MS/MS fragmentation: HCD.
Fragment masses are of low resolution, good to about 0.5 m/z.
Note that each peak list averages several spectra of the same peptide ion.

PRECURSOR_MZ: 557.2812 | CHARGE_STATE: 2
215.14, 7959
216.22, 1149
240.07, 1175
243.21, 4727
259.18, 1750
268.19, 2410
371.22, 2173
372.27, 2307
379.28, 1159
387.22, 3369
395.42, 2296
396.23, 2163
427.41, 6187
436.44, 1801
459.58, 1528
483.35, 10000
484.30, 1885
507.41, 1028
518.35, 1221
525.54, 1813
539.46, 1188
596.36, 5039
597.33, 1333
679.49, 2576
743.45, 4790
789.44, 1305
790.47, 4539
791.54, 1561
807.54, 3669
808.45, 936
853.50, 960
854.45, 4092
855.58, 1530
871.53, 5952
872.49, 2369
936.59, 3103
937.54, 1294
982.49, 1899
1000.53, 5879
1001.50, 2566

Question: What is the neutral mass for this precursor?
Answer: Multiplying (m/z − 1.00728) by 2 gives a neutral mass of 1112.548 Da.

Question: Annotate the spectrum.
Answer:
ion	m/z
a2+	215.14
b2+	243.21
b3+	371.22
y3-H2O+ or y6++	372.27
y7++	436.44
b4+	518.35
y5+	596.36
y5+ iso1	597.33
y6+	743.45
y7-H2O+	853.50
y7-NH3+	854.45
y7-NH3+ iso1	855.58
y7+	871.53
y7+ iso1	872.49
y8-H2O+	982.49
y8+	1000.53
y8+ iso1	1001.50

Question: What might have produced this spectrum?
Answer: IEQM(+15.99)L(+6.02)SQDK
ID confidence: 0.99

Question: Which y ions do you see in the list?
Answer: y5, y6, y7 and y8.